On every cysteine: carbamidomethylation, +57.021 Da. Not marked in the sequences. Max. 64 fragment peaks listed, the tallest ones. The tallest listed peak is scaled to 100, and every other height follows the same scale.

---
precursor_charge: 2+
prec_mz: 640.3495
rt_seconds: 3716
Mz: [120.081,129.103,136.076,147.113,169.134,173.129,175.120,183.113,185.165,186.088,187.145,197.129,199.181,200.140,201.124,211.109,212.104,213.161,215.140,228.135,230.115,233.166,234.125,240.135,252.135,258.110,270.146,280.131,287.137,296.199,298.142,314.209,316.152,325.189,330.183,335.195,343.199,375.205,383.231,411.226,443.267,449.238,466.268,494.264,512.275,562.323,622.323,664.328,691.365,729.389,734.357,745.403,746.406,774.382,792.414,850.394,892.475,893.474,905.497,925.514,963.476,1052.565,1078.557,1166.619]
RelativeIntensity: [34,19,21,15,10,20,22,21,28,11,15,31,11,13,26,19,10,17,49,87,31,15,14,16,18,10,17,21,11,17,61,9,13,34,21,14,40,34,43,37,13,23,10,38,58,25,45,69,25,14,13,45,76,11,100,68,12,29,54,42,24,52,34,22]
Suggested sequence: INFLTELNSTK
Conf.: 0.99
Could also be: none in contention
Molecular formula: C57H94N14O19 | Monoisotopic mass: 1278.6820 Da | Precursor mass error: +1.9 ppm | Bond coverage: 9 of 10 | Protein: Delphilin (LOC113932380, A0A6J2EG07) | Species: Zalophus californianus | Measured neutral mass: 1278.684 Da | Order not fixed by the main ion series: S9-T10
Assignments: 120.081: imm F | 129.103: y1-H2O | 147.113: y1 | 200.140: a2 | 211.109: b2-NH3 | 228.135: b2 | 335.195: y3 | 375.205: b3 | 449.238: y4 | 562.323: y5 | 691.365: y6 | 792.414: y7 | 905.497: y8 | 1052.565: y9 | 1166.619: y10

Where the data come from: Species sampled: Zalophus californianus. Post-mortem CSF (100 µg protein) lysed in SDS/TEAB, reduced with DTT, alkylated with chloroacetamide, S-Trap trypsin digestion, C18 cleanup; nano-LC C18 65 min gradient on Orbitrap Fusion Lumos, positive mode, DDA with HCD. Experimental condition: material: cerebrospinal fluid; setting: stranded animals in rehabilitation, collected post-mortem. Protease for the digest: trypsin. Mass spectrometer used: Orbitrap Fusion Lumos.